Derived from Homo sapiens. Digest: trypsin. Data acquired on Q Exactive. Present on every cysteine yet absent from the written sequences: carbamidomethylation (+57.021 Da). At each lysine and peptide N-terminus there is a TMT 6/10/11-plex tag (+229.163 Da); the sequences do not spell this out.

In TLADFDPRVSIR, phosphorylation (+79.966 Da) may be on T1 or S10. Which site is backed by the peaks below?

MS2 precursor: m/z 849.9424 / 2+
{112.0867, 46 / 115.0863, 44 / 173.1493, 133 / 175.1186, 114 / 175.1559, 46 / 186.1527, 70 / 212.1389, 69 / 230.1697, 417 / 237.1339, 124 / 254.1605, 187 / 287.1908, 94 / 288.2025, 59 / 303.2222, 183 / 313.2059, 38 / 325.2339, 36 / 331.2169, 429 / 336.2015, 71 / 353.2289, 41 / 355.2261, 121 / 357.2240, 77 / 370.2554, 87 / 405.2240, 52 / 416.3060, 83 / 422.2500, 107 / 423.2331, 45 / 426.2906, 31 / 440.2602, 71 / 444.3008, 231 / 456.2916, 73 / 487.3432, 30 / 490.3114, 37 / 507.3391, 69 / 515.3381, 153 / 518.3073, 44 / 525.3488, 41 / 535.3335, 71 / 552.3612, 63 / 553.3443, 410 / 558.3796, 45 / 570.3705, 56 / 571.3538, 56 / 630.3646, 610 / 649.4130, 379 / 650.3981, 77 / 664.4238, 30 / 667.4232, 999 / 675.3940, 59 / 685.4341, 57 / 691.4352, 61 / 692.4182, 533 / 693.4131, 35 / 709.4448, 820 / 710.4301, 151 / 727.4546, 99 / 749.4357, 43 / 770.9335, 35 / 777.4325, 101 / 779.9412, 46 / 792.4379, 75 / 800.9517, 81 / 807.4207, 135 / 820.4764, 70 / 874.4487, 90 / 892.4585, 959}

TLADFDPRVS(ph)IR, with S10 as the site. For b1 at 331.2169, b4 at 630.3646 and b6 at 892.4585, S10 gives a match and placement on T1 gives none.

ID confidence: high, 99%
Explained peaks:
mz,ion
175.1186,y1
288.2025,y2
807.4207,y6
331.2169,b1
444.3008,b2
515.3381,b3
630.3646,b4
777.4325,b5
892.4585,b6
357.2240,y3-H3PO4
456.2916,y4-H3PO4
709.4448,y6-H3PO4
355.2261,y6-H3PO4++
426.2906,b2-H2O
874.4487,b6-H2O
303.2222,a1
416.3060,a2
487.3432,a3
749.4357,a5
800.9517,parent-H3PO4++
254.1605,internal PR
353.2289,internal PRV
112.0867,immonium R-NH3
230.1697,cleaved tag